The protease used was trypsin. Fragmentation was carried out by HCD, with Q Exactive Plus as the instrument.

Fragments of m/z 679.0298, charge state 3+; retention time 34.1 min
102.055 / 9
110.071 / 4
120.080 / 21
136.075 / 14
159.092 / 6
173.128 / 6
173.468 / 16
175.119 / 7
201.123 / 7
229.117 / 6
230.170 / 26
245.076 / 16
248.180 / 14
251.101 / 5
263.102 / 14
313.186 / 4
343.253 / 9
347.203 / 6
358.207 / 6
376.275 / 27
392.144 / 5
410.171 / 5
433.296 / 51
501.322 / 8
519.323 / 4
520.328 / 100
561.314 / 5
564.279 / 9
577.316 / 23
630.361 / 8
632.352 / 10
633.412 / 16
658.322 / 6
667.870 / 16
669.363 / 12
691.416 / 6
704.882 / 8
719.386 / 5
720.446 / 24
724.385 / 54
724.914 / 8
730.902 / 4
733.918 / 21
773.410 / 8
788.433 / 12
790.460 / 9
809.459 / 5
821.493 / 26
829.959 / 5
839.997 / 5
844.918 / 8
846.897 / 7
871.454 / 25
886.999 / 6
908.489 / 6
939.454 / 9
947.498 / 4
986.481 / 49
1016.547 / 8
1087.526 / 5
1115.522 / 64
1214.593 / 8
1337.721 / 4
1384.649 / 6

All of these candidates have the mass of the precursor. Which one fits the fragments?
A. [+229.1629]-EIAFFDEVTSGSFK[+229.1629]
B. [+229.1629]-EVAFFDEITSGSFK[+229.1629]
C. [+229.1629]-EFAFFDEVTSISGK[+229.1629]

Chosen: C ([+229.1629]-EFAFFDEVTSISGK[+229.1629]).

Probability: 99%
Marked peaks: 102.055 (Imm-E), 120.080 (Imm-F), 173.128 (internal VT-CO), 201.123 (internal VT), 229.117 (internal EV), 230.170 (intact tag), 245.076 (internal DE), 263.102 (internal FD), 376.275 (y1), 392.144 (internal FDE), 410.171 (internal FFD), 433.296 (y2), 520.328 (y3), 577.316 (b3), 633.412 (y4), 720.446 (y5), 724.385 (b4), 821.493 (y6), 871.454 (b5), 986.481 (b6), 1087.526 (a7), 1115.522 (b7), 1214.593 (b8), 1384.649 (b10-H2O)